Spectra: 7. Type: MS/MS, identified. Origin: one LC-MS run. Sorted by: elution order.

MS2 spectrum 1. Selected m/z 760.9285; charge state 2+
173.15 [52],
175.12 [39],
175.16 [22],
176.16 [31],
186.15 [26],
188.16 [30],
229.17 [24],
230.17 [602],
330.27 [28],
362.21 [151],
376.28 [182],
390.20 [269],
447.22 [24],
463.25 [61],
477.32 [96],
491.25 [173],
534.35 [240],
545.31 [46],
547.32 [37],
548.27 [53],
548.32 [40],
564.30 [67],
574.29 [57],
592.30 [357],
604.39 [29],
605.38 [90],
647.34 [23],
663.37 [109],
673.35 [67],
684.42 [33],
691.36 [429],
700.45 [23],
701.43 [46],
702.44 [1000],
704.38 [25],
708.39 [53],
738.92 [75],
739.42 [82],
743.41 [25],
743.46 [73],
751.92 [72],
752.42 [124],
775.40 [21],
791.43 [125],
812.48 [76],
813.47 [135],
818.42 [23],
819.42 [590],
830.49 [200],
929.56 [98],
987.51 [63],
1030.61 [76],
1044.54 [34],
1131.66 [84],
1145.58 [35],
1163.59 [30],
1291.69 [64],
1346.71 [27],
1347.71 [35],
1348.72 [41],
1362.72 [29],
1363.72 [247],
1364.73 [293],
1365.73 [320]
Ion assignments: 702.44 y5, 230.17 cleaved tag, 819.42 b5, 691.36 b4, 592.30 b3, 390.20 b1, 534.35 y3, 830.49 y6, 376.28 y1, 491.25 b2, 362.21 a1, 813.47 y6-NH3, 791.43 a5, 752.42 precursor-NH3(2+), 663.37 a4, 929.56 y7, 477.32 y2, 605.38 y4, 1131.66 y9, 812.48 y6-H2O, 1030.61 y8, 751.92 precursor-H2O(2+), 673.35 b4-H2O, 564.30 a3, 987.51 b7, 463.25 a2, 574.29 b3-H2O, 1145.58 b9, 1044.54 b8, 684.42 y5-H2O
Call: (tmt)-C(cam)TTVQPAGTK(tmt)
Probability: 99%
Calculated monoisotopic mass: 1519.8434 Da

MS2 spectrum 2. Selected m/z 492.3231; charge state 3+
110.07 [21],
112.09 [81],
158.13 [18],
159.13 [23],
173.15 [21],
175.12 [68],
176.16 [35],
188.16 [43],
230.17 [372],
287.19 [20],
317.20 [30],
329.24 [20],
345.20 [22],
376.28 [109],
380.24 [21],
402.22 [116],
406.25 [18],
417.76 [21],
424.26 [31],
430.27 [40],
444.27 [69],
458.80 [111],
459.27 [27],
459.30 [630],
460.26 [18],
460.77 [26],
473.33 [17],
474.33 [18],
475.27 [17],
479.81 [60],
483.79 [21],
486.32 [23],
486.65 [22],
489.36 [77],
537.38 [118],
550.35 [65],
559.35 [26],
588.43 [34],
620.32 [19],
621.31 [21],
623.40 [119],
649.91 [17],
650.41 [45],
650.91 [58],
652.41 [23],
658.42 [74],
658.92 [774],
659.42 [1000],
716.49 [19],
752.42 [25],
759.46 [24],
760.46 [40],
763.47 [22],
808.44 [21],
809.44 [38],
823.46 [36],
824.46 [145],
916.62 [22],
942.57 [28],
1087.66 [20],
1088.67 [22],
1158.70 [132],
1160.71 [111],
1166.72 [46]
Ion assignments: 230.17 cleaved tag, 537.38 y5(2+), 402.22 b2, 376.28 y1, 489.36 y2, 444.27 b4(2+), 550.35 b6(2+), 588.43 y3, 486.32 precursor-H2O(3+), 486.65 precursor-NH3(3+), 380.24 b3(2+), 287.19 b1, 716.49 y4
Call: (tmt)-GDK(tmt)QVIK(tmt)
Probability: 90%
Calculated monoisotopic mass: 1473.9487 Da

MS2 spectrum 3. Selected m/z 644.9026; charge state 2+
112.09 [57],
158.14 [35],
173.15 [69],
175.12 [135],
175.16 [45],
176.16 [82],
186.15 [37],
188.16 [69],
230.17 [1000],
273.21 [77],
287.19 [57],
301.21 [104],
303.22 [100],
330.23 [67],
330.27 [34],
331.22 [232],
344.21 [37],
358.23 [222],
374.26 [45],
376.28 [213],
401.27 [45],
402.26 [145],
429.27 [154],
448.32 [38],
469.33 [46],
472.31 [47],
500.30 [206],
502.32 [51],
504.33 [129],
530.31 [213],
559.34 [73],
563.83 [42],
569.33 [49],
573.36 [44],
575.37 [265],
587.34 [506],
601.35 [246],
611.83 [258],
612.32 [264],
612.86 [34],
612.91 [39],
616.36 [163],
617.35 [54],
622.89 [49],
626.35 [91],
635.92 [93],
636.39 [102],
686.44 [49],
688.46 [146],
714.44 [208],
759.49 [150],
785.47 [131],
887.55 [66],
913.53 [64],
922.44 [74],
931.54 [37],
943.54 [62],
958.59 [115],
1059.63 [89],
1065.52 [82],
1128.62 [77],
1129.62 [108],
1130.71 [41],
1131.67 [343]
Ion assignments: 230.17 cleaved tag, 575.37 y3, 601.35 b4, 331.22 b1, 530.31 b3, 376.28 y1, 714.44 b5, 759.49 y5, 688.46 y4, 402.26 b2, 785.47 b6, 504.33 y2, 958.59 y7, 636.39 precursor-NH3(2+), 303.22 a1, 887.55 y6, 913.53 b7, 502.32 a3, 686.44 a5, 374.26 a2, 573.36 a4
Call: (tmt)-TAQAIAQK(tmt)
Probability: 99%
Calculated monoisotopic mass: 1287.7916 Da

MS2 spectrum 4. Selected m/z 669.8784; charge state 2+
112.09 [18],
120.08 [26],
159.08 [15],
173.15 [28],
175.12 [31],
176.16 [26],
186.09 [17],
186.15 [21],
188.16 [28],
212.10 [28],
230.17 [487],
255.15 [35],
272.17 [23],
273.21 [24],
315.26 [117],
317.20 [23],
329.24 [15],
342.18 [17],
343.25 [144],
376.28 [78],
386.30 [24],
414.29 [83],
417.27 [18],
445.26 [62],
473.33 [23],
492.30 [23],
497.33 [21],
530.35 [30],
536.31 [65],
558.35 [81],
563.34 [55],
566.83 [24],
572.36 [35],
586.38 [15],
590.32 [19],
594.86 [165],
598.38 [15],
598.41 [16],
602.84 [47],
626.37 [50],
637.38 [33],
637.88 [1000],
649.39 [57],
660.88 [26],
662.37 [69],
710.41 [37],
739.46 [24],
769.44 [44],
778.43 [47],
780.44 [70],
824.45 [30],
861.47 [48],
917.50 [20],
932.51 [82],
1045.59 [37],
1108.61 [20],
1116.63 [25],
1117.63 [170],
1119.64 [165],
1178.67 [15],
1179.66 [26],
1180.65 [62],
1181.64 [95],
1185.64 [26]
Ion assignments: 637.88 precursor-CH4SO(2+), 230.17 cleaved tag, 343.25 b1, 315.26 a1, 414.29 b2, 932.51 y6-CH4SO, 376.28 y1, 536.31 y2, 649.39 y3, 626.37 b4-CH4SO, 861.47 y5-CH4SO, 778.43 y4, 660.88 precursor-H2O(2+), 739.46 b5-CH4SO, 386.30 a2, 497.33 b3-CH4SO
Call: (tmt)-LAM(ox)ELC(cam)K(tmt)
Probability: 90%
Calculated monoisotopic mass: 1337.7453 Da

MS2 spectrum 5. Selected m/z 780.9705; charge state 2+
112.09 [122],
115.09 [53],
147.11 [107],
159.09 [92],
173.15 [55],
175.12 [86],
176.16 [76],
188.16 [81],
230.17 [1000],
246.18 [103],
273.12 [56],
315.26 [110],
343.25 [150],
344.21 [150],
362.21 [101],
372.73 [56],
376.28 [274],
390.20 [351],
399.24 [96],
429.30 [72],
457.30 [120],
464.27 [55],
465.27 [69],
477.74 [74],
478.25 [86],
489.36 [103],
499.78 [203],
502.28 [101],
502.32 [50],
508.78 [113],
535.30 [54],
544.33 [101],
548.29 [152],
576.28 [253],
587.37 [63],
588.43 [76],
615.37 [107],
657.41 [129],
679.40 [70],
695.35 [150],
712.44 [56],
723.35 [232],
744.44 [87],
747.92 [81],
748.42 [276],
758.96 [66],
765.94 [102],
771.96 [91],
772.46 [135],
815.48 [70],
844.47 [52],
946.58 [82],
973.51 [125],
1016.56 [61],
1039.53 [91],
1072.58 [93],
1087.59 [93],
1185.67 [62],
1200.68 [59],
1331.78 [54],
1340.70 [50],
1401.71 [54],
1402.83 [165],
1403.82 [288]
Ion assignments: 230.17 cleaved tag, 376.28 y1, 772.46 precursor-NH3(2+), 973.51 b7, 615.37 b4, 489.36 y2, 502.28 b3, 1072.58 b8, 771.96 precursor-H2O(2+), 946.58 y6, 588.43 y3, 587.37 a4, 1185.67 b9, 844.47 b6
Call: (tmt)-GTNLTQEVLK(tmt)
Probability: 99%
Calculated monoisotopic mass: 1559.9289 Da

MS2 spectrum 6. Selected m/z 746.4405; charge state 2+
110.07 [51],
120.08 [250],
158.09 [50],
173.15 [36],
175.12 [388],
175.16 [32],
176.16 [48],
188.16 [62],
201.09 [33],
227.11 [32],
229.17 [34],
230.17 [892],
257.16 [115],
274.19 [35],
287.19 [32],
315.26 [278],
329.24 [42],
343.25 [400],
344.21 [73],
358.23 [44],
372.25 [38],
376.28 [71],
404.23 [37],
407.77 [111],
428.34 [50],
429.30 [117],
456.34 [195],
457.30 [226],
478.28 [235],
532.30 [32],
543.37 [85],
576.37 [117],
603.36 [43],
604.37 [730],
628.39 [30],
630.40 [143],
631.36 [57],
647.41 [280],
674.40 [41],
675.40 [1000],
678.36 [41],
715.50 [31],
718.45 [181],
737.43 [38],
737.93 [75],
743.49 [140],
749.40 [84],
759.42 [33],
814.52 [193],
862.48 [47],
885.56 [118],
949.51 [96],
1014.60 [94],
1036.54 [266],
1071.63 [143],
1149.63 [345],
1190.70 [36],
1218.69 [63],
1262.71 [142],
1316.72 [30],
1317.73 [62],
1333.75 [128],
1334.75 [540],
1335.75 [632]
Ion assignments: 230.17 cleaved tag, 343.25 b1, 175.12 y1, 1149.63 y11, 315.26 a1, 1036.54 y10, 120.08 imm. F, 478.28 y4, 456.34 b2, 814.52 b6, 630.40 b4, 1071.63 b9, 743.49 b5, 885.56 b7, 257.16 y2-NH3, 949.51 y9, 1014.60 b8, 543.37 b3, 749.40 y7, 737.93 precursor-NH3(2+), 1218.69 b10, 158.09 y1-NH3, 428.34 a2, 862.48 y8, 678.36 y6, 737.43 precursor-H2O(2+), 404.23 y3-NH3, 1190.70 a10, 274.19 y2, 201.09 AE internal, 715.50 a5
Call: (tmt)-LLSSLAAEGFVR
Probability: 99%
Calculated monoisotopic mass: 1490.8660 Da

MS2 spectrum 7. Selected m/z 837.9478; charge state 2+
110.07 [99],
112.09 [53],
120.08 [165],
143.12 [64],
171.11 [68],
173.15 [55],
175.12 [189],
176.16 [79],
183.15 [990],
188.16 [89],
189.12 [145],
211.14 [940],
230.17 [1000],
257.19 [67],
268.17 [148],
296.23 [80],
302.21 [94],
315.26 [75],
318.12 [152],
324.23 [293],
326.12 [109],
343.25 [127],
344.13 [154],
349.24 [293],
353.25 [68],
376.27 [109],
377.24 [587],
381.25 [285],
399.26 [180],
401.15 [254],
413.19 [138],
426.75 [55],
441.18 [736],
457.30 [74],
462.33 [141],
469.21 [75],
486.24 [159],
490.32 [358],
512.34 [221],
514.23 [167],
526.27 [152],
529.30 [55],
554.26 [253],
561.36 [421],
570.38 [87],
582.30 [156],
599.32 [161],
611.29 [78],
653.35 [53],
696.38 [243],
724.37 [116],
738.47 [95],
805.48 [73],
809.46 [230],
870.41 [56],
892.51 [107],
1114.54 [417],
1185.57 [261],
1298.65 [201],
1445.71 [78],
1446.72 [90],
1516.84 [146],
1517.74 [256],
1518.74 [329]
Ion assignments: 230.17 cleaved tag, 377.24 b1, 561.36 b3, 1114.54 y9, 490.32 b2, 349.24 a1, 1185.57 y10, 1298.65 y11, 175.12 y1, 120.08 imm. F, 318.12 y2-NH3, 462.33 a2, 892.51 b6, 469.21 FSFS internal, 805.48 b5, 870.41 y7, 112.09 imm. R-NH3
Call: (tmt)-FIAPFSFSTLC(cam)R
Probability: 99%
Calculated monoisotopic mass: 1673.8802 Da

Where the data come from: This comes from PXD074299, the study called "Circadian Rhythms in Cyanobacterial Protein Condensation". Derived from Synechococcus elongatus PCC 7942 = FACHB-805. Sample conditions: strain: PCC 7942; time: dusk; extract: insoluble pellet fraction. For digestion, trypsin was used. For these measurements the instrument was Orbitrap Fusion Lumos and fragmentation was done by HCD.